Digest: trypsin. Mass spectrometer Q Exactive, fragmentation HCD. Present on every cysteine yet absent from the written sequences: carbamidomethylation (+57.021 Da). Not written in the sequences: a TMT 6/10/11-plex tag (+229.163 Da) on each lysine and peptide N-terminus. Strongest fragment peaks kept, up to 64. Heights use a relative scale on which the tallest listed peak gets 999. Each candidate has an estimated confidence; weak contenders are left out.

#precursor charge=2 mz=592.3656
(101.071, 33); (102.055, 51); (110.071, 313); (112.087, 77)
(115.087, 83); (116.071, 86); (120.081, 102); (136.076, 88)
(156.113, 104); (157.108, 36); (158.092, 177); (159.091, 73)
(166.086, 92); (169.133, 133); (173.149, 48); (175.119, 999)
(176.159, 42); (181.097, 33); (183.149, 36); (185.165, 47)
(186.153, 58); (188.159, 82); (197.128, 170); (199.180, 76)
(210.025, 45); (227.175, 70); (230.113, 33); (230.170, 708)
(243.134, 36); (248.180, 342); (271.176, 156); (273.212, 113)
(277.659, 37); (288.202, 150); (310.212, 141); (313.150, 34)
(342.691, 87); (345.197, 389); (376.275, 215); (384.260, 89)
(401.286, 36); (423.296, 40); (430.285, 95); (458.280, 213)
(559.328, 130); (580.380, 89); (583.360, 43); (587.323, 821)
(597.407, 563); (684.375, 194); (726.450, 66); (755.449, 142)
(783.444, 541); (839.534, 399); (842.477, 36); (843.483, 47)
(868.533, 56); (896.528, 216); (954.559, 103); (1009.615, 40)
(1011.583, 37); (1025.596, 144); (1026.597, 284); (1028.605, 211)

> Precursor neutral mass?
Neutral mass: 1182.717 Da; formula: (m/z − 1.00728) × 2.

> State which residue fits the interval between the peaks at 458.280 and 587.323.
The gap equals 129.043 and corresponds to glutamate (E), which has a residue mass of 129.043.

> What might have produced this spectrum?
* DLEPVLLR	almost certain

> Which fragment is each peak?
imm. E 102.06
imm. R-17 112.09
y1-18 157.11
y1-17 158.09
int PV-28 169.13
y1 175.12
int PV 197.13
int LL-28 199.18
int LL 227.18
whole tag 230.17
int LE 243.13
y2-17 271.18
y2 288.20
int PVL 310.21
b1 345.20
y3-17 384.26
y3 401.29
int PVLL 423.30
a2 430.29
b2 458.28
a3 559.33
y5-17 580.38
precursor-18(2+) 583.36
b3 587.32
y5 597.41
b4 684.38
y6 726.45
a5 755.45
b5 783.44
y7 839.53
a6 868.53
b6 896.53
b7 1009.62

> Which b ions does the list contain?
b1, b2, b3, b4, b5, b6 and b7.

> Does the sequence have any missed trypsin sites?
None.

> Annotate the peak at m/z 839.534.
m/z 839.534 represents y7, namely the last 7 residues (LEPVLLR), charge 1+.